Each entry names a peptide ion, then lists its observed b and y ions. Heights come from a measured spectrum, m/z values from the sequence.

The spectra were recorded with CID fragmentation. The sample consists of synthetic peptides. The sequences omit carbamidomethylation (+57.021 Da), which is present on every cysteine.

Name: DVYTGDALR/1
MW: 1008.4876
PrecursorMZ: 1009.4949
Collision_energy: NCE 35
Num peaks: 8
359.240 27 y(3)
474.267 2 y(4)
531.289 2 y(5)
632.336 2 y(6)
722.299 3 b(7)
795.400 4 y(7)
835.383 1 b(8)
894.468 100 y(8)

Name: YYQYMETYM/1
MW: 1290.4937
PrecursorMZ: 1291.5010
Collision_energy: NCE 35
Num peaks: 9
455.193 5 b(3)
618.256 10 b(4)
674.252 3 y(5)
749.296 10 b(5)
837.316 3 y(6)
878.339 19 b(6)
965.374 3 y(7)
979.387 36 b(7)
1142.450 100 b(8)

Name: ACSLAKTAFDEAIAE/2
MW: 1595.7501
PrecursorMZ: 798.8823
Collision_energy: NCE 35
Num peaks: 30
332.182 5 y(3)
403.219 4 y(4)
432.191 6 b(4)
475.742 2 b(9)++
503.228 10 b(5)
532.261 5 y(5)
533.255 5 b(10)++
547.772 4 y(10)++
583.290 4 y(11)++
597.777 10 b(11)++
631.323 15 b(6)
633.295 100 b(12)++
647.288 17 y(6)
683.348 2 y(13)++
689.837 84 b(13)++
725.356 90 b(14)++
732.371 12 b(7)
763.364 13 y(14)++
803.408 4 b(8)
865.394 4 y(8)
950.476 20 b(9)
966.441 7 y(9)
1065.503 11 b(10)
1094.536 6 y(10)
1165.573 4 y(11)
1194.546 11 b(11)
1265.583 31 b(12)
1278.658 1 y(12)
1365.690 3 y(13)
1378.667 18 b(13)

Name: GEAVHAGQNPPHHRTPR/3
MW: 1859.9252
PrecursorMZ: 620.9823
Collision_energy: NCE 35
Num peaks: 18
187.071 4 b(2)
258.108 10 b(3)
357.177 2 b(4)
494.236 11 b(5)
499.276 13 y(8)++
529.320 1 y(4)
556.297 4 y(9)++
565.273 12 b(6)
598.284 2 b(12)++
648.837 30 y(11)++
684.356 80 y(12)++
744.864 3 b(14)++
750.353 1 b(8)
752.885 100 y(13)++
802.419 10 y(14)++
803.438 2 y(6)
837.938 11 y(15)++
864.396 3 b(9)

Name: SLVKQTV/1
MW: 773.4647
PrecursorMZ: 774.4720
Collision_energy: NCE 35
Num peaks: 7
300.192 13 b(3)
347.193 4 y(3)
428.287 18 b(4)
475.287 38 y(4)
556.345 100 b(5)
574.356 28 y(5)
657.393 79 b(6)

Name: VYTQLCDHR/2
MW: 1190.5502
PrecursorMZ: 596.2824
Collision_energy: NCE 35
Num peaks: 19
175.119 4 y(1)
263.139 19 b(2)
294.121 4 y(4)++
312.178 43 y(2)
364.187 6 b(3)
414.693 4 y(6)++
427.205 9 y(3)
465.217 83 y(7)++
492.245 3 b(4)
509.227 1 b(8)++
546.748 39 y(8)++
587.235 100 y(4)
605.329 3 b(5)
700.320 37 y(5)
765.360 2 b(6)
828.378 18 y(6)
880.387 8 b(7)
929.426 70 y(7)
1017.446 7 b(8)

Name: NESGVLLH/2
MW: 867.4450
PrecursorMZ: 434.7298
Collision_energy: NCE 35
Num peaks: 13
156.077 2 y(1)
244.093 49 b(2)
269.161 4 y(2)
269.671 1 y(5)++
313.187 4 y(6)++
331.125 8 b(3)
377.708 1 y(7)++
382.245 18 y(3)
388.146 2 b(4)
481.313 3 y(4)
487.215 4 b(5)
538.335 25 y(5)
625.367 100 y(6)

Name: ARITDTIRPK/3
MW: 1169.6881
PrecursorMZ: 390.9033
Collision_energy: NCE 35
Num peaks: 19
147.113 3 y(1)
200.637 1 y(3)++
221.642 1 b(4)++
228.146 4 b(2)
244.166 6 y(2)
257.179 6 y(4)++
279.156 1 b(5)++
307.703 100 y(5)++
329.680 9 b(6)++
341.230 4 b(3)
365.216 4 y(6)++
400.267 31 y(3)
442.277 7 b(4)
464.272 29 b(8)++
513.351 41 y(4)
557.304 65 b(5)
614.398 8 y(5)
658.352 14 b(6)
729.425 2 y(6)

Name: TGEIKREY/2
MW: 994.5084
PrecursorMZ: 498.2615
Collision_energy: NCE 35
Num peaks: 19
159.076 22 b(2)
182.081 15 y(1)
288.119 68 b(3)
298.164 3 y(4)++
311.124 1 y(2)
343.203 8 b(6)++
354.706 31 y(5)++
401.203 21 b(4)
407.725 65 b(7)++
419.227 21 y(6)++
447.738 81 y(7)++
467.225 81 y(3)
529.298 3 b(5)
595.320 100 y(4)
685.399 11 b(6)
708.404 89 y(5)
814.442 8 b(7)
837.446 14 y(6)
894.468 4 y(7)